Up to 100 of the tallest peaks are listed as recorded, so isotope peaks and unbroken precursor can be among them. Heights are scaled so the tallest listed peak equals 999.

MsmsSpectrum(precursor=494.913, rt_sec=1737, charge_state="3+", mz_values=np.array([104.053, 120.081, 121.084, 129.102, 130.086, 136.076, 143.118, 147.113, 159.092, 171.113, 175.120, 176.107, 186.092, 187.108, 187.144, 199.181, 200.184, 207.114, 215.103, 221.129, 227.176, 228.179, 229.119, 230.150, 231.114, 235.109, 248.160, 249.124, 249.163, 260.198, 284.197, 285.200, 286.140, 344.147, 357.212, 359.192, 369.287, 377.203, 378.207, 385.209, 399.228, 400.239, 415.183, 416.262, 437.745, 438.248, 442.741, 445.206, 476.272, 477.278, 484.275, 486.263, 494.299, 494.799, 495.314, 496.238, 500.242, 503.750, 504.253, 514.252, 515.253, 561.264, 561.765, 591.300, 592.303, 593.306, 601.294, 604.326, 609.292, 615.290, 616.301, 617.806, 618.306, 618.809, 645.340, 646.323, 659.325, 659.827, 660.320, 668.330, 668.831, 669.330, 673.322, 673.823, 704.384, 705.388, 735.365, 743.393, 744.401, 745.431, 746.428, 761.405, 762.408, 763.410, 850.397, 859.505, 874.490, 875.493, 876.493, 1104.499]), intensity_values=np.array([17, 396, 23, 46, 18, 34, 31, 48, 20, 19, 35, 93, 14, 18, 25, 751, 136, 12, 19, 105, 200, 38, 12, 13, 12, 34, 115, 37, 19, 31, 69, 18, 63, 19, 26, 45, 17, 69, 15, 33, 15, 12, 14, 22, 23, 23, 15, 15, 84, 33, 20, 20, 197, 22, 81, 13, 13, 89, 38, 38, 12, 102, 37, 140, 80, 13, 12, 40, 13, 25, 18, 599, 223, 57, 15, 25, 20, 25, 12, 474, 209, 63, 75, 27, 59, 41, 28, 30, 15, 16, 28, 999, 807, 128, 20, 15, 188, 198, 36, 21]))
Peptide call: FTIDRDMGMQLR
Reliability: very high, 99%
Elemental formula: C62H103N19O19S2 | Explained intensity: 32% | Source protein: Phosphate-selective porin O and P (Celly_1652, F0RAS0) | Position in protein: 165-176 | Protein's organism: Cellulophaga lytica | Measured neutral mass: 1481.717 Da
Annotation:
m/z 104.053: M immonium
m/z 120.081: F immonium
m/z 121.084: F immonium isotope
m/z 175.120: y1
m/z 221.129: a2
m/z 231.114: b2-H2O
m/z 249.124: b2
m/z 416.262: y3
m/z 503.750: y8^2+
m/z 504.253: y8^2+ isotope
m/z 561.264: y9^2+
m/z 561.765: y9^2+ isotope
m/z 604.326: y5
m/z 609.292: y10-NH3^2+
m/z 617.806: y10^2+
m/z 618.306: y10^2+ isotope
m/z 618.809: y10^2+ 2nd isotope
m/z 659.325: y11-H2O^2+
m/z 659.827: y11-H2O^2+ isotope
m/z 668.330: y11^2+
m/z 668.831: y11^2+ isotope
m/z 669.330: y11^2+ 2nd isotope
m/z 735.365: y6
m/z 850.397: y7
m/z 1104.499: y9-NH3
Likely co-fragmented peptide: LLGIDVETK [z=2] - y1 147.113, b2 227.176, y2 248.160, b3 284.197, y3 377.203, y4 476.272, y5 591.300, y6 704.384, y7 761.405, y8 874.490

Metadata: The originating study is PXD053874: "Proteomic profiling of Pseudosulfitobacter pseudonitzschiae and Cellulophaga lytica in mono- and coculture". Organisms in this study: Cellulophaga lytica and Pseudosulfitobacter pseudonitzschiae. Experimental condition: material: cells from agar colonies; medium: RMAR agar (1.2% agar). The protease used was trypsin. Acquisition details: instrument Orbitrap Exploris 480, fragmentation HCD.